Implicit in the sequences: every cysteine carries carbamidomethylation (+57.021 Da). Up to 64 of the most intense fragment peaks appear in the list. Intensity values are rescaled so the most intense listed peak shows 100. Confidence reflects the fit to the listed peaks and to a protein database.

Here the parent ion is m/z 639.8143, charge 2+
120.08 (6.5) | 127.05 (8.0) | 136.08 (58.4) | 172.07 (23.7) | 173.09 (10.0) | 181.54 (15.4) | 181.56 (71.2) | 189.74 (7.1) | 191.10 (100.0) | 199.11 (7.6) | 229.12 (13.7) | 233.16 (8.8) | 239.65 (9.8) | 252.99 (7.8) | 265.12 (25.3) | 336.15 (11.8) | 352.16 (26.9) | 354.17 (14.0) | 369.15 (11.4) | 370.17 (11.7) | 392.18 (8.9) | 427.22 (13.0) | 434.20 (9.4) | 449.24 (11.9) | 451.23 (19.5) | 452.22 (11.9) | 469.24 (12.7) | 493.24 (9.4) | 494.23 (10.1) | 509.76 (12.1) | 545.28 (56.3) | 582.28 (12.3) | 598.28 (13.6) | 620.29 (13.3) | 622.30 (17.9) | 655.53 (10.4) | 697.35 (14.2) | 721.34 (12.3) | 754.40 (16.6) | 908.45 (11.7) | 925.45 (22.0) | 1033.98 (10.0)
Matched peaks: 191.10 (y(2)); 136.08 (imm. Y); 352.16 (b(4)-18); 265.12 (int YT); 172.07 (b(2)); 925.45 (b(9)); 451.23 (b(5)-18); 697.35 (b(7)); 354.17 (y(3)); 229.12 (int VE); 598.28 (b(6)); 427.22 (int PTVE); 469.24 (b(5)); 582.28 (y(5)); 452.22 (b(5)-17); 449.24 (y(4)-18); 336.15 (y(3)-18); 370.17 (b(4)); 173.09 (y(2)-18); 392.18 (int DLY); 199.11 (int PT)
Suggested sequence: GNPTVEVDLYTA
Probability: 0.99
Modifications: none
Calculated monoisotopic mass: 1277.6139 Da
Precursor mass error: +0.1 ppm
Matched intensity: 57%
Backbone bonds with an ion: 7 of 11
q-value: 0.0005
Observed mass: 1277.614 Da
Peptide ends: one end was not made by the enzyme
Residues whose order the peaks leave open: G1-N2, P3-T4, D8-L9, T11-A12

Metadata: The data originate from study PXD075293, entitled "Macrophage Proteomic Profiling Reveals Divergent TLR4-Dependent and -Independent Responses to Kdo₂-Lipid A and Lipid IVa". The sample comes from Mus musculus. Sample conditions: strain: immortalized bone-marrow-derived macrophages (iBMDM); material: cells; genotype: AOAH knockout; treatment: Pam3CSK4 priming then transfected Kdo2-lipid A (double stimulation); time: 6 h priming then 24 h transfection. The digest was prepared with trypsin. Instrument: LTQ Orbitrap Elite, HCD.